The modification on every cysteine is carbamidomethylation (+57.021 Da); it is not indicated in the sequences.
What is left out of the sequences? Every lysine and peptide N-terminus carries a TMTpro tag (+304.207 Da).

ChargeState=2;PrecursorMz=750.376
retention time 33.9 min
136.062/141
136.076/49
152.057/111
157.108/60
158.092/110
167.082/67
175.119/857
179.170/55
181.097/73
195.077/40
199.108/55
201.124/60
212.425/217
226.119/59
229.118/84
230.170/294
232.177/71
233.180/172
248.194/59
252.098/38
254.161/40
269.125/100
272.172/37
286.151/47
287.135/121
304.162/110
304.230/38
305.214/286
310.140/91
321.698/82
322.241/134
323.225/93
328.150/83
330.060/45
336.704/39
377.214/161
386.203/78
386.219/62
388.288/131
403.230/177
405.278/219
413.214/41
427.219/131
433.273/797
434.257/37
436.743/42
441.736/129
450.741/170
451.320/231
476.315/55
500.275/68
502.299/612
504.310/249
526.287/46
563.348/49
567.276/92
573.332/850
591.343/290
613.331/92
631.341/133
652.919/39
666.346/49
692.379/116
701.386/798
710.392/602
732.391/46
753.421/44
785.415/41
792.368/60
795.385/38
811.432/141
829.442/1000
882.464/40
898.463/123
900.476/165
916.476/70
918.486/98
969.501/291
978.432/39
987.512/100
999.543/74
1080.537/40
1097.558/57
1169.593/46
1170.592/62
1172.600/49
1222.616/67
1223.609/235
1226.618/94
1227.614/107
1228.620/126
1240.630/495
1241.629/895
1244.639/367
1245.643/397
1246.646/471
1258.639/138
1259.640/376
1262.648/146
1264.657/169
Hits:
1. QAS(+79.97)PTEVVER (secure, 98%)
Mods: phosphorylation on S3
Monoisotopic mass: 1498.7353 Da
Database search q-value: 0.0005
From protein: Pumilio homolog 2 (Pum2, Q80U58)
Precursor neutral mass: 1498.737 Da
Ions assigned:
  175.119 y1
  304.162 y2
  403.230 y3
  502.299 y4
  631.341 y5
  732.391 y6
  829.442 y7
  433.273 b1
  504.310 b2
  157.108 y1-H2O
  158.092 y1-NH3
  286.151 y2-H2O
  287.135 y2-NH3
  386.203 y3-NH3
  613.331 y5-H2O
  811.432 y7-H2O
  898.463 y8-H3PO4
  978.432 y8-H2O
  969.501 y9-H3PO4
  573.332 b3-H3PO4
  900.476 b6-H3PO4
  999.543 b7-H3PO4
  405.278 a1
  476.315 a2
  701.386 p-H3PO4^2+
  181.097 int. PT-H2O
  199.108 int. PT
  201.124 int. EV-CO
  229.118 int. EV
  310.140 int. PTE-H2O
  328.150 int. PTE
  427.219 int. PTEV
  526.287 int. PTEVV
  305.214 intact tag

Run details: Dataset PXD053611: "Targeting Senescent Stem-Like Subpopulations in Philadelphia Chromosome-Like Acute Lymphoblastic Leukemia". Source organism: Mus musculus. The sample: run type: fraction series; material: leukemia cells from xenograft; health: CRLF2-rearranged Ph-like B-cell acute lymphoblastic leukemia; treatment: ruxolitinib in vivo; extract: TiO2 phosphopeptide enrichment; mixed channels: ruxolitinib 0, 3, 7, 28, 56 days in two xenograft models; fraction: 8. Peptides were produced with trypsin as the protease. The measurements used Q Exactive HF as the mass spectrometer and HCD for fragmentation.